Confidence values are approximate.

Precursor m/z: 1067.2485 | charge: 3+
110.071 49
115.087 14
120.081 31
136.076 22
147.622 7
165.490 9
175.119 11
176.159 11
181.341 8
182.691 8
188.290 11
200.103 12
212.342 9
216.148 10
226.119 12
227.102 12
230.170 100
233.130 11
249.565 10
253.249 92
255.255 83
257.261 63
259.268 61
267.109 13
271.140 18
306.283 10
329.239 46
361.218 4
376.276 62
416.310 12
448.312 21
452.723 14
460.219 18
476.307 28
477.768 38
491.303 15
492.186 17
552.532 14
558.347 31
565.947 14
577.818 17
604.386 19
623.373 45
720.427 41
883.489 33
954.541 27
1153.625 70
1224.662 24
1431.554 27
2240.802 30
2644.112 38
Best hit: [TMT6plex]-VFFPYAQAAIFLVEHGADVYQIDK[TMT6plex]
Assignment confidence: probable
Runners-up: none
Mods: a TMT 6/10/11-plex tag on the N-terminus and a TMT 6/10/11-plex tag on K24 | Calculated mass: 3198.7160 Da | Precursor error: +2.4 ppm | Backbone bonds with an ion: 10 of 23 | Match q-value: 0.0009 | Taxon: Pisum sativum | Precursor neutral mass: 3198.724 Da
Marked peaks: 110.071 [immonium H], 120.081 [immonium F], 136.076 [immonium Y], 230.170 [cleaved tag], 271.140 [int. AQA], 329.239 [b1], 376.276 [y1], 448.312 [a2], 460.219 [int. PYAQ], 476.307 [b2], 491.303 [y2], 604.386 [y3], 623.373 [b3], 720.427 [b4], 883.489 [b5], 1153.625 [b8], 1224.662 [b9]

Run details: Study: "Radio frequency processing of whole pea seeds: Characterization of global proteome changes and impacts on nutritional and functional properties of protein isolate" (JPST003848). The sample was sourced from Lathyrus oleraceus subsp. oleraceus. Conditions of this sample: material: seed protein isolate. Enzyme: trypsin. Spectra were acquired on Q Exactive.